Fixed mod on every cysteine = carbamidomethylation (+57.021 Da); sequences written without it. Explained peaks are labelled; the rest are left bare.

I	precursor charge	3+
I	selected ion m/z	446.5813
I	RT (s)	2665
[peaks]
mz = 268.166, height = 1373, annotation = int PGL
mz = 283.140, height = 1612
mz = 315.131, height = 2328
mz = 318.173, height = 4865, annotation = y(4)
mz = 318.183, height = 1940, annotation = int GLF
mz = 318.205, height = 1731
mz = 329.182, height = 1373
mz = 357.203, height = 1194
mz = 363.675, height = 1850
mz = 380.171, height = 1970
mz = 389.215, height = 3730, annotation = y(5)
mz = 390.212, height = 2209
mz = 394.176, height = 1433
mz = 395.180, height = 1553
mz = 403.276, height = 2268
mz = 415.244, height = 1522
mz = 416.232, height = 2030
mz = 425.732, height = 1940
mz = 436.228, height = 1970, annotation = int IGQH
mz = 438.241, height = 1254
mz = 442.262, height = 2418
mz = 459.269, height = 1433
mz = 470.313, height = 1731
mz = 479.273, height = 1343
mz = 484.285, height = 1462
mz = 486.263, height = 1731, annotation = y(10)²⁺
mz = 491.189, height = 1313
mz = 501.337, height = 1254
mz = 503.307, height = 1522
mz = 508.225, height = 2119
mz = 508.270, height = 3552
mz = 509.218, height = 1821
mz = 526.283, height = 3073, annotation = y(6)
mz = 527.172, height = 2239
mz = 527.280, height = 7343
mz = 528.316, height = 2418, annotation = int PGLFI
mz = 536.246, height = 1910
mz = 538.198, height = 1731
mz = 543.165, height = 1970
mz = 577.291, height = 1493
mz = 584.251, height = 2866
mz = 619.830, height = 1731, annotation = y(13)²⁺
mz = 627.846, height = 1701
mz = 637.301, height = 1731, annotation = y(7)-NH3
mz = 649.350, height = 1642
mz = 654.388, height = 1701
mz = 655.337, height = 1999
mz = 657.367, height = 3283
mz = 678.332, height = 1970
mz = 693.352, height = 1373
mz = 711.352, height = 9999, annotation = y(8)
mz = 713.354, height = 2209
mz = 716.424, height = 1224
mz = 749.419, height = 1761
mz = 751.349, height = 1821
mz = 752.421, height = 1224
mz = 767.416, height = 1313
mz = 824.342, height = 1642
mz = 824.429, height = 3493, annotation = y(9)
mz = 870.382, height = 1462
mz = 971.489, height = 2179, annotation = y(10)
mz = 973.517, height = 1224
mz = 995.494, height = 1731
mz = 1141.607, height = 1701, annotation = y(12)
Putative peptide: VPGLFIGQHAGGGK
Match confidence: confident
Runners-up: none found
Mods: none
Formula: C61H96N18O16
Error: -2.3 ppm
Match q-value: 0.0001
Neutral mass: 1336.722 Da

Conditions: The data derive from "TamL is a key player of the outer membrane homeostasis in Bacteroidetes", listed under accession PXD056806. Source species: Flavobacterium johnsoniae. Cleavage enzyme: trypsin. Tandem mass spectra were obtained on timsTOF Pro.